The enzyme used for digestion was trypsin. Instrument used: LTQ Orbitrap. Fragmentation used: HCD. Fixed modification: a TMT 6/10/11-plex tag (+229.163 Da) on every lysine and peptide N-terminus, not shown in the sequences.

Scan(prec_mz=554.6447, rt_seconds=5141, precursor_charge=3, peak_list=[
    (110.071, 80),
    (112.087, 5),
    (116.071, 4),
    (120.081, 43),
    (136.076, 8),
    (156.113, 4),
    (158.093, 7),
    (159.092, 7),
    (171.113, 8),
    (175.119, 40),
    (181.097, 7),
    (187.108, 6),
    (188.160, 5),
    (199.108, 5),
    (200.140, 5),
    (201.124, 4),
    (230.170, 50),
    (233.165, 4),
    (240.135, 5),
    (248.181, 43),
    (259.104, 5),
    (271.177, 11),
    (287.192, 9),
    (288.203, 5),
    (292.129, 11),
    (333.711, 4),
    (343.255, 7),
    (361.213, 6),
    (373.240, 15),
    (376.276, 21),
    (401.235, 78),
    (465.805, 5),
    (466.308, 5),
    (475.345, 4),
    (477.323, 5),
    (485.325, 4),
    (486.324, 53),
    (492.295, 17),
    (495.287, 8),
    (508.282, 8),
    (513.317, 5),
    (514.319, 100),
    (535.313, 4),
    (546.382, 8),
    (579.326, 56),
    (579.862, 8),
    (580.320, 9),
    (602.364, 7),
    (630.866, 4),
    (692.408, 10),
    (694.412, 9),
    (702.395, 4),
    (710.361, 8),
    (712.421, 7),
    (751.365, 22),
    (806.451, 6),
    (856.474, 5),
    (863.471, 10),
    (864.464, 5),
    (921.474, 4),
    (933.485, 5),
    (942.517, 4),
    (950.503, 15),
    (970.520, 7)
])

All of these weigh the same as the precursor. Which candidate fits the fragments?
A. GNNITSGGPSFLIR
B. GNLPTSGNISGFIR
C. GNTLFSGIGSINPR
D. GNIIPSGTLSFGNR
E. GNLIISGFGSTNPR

B
Ion matches (b and y): 4 for A, 14 for B, 3 for C, 4 for D and 4 for E.

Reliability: 99%
Ions assigned: b3+ (514.319) | b2+ (401.235) | y5+ (579.326) | a3+ (486.324) | cleaved tag (230.170) | imm F (120.081) | y1+ (175.119) | y4+ (492.295) | y9+ (950.503) | a2+ (373.240) | y2-NH3+ (271.177) | internal-SGF (292.129) | y6+ (692.408) | y8+ (863.471) | b1+ (287.192) | b5-H2O+ (694.412) | internal-PT-CO (171.113) | y1-NH3+ (158.093) | b5+ (712.421) | b8+ (970.520) | internal-PT-H2O (181.097) | y7+ (806.451) | imm R-NH3 (112.087) | y9-NH3+ (933.485) | internal-PT (199.108) | b7+ (856.474) | y2+ (288.203) | internal-SGN (259.104) | a8+ (942.517) | internal-IS (201.124)